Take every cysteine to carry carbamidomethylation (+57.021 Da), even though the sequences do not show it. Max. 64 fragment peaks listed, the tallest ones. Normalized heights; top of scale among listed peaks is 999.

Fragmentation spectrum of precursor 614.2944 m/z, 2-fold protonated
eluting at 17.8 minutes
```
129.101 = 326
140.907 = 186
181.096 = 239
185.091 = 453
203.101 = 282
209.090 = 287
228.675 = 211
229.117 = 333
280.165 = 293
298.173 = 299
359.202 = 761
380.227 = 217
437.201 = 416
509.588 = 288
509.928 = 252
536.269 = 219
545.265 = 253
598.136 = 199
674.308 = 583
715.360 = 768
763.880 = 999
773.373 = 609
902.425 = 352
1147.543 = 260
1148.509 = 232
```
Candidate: EPVEVEADPSR, 99%
Modified residues: none | Share of listed intensity explained: 49% | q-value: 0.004 | Measured neutral mass: 1226.574 Da | Residues the ladder does not order: E1-V3, A7-D8, P9-R11
Fragment assignments: internal-PS = 185.091, b2-H2O = 209.090, internal-VE = 229.117, a3 = 298.173, y3 = 359.202, b4-H2O = 437.201, b5-H2O = 536.269, y5 = 545.265, y6 = 674.308, y7 = 773.373, y8 = 902.425

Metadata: Enzyme used for proteolysis: trypsin. Mass spectrometer Orbitrap Exploris 480, fragmentation HCD.